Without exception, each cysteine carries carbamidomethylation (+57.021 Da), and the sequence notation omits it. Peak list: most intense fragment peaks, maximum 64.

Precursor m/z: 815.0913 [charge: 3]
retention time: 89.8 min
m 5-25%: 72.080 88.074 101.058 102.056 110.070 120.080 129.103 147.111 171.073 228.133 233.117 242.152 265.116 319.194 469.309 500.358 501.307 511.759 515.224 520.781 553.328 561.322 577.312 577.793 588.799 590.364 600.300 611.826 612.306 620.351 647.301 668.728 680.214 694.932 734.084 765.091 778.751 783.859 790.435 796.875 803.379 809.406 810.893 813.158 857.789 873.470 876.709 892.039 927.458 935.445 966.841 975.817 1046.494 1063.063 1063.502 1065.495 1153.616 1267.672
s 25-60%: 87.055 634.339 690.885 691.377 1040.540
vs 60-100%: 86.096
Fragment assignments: 72.08: imm. V, 86.10: imm. L/I, 87.06: imm. N, 102.06: imm. E, 110.07: imm. H, 120.08: imm. F, 129.10: y1-H2O, 147.11: y1, 228.13: internal-LN, 242.15: internal-LQ, 319.19: y3, 511.76: b9-H2O^2, 520.78: b9^2, 561.32: y5, 577.31: b10^2, 588.80: y10^2, 634.34: b11^2, 690.89: b12^2, 809.41: precursor-NH3^3, 927.46: b8, 935.45: y8, 1040.54: b9, 1046.49: y9-NH3, 1063.50: y9, 1153.62: b10, 1267.67: b11
Likeliest peptide: VFLHSDDLLLNLQEMNLETAK
Certainty: highly likely
Modifications: none; Formula: C108H175N27O35S; Bonds covered: 9 of 20; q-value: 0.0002; From protein: Prohibitin (L484_010535, W9R5K3); Precursor neutral mass: 2442.252 Da; Residues whose order the peaks leave open: V1-L8, E14-N16, L17-E18, T19-A20

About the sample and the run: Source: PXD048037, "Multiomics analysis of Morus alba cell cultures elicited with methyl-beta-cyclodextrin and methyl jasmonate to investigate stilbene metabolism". The sample comes from Morus alba. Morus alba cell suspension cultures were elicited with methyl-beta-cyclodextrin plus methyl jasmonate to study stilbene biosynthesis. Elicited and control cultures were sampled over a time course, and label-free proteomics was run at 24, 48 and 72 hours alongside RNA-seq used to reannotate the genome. The sample: material: suspension culture cells; extract: total protein, phenol extraction, tryptic digest; time: 72 h. Protease: trypsin. Measured on 6550 iFunnel Q-TOF LC/MS (CID).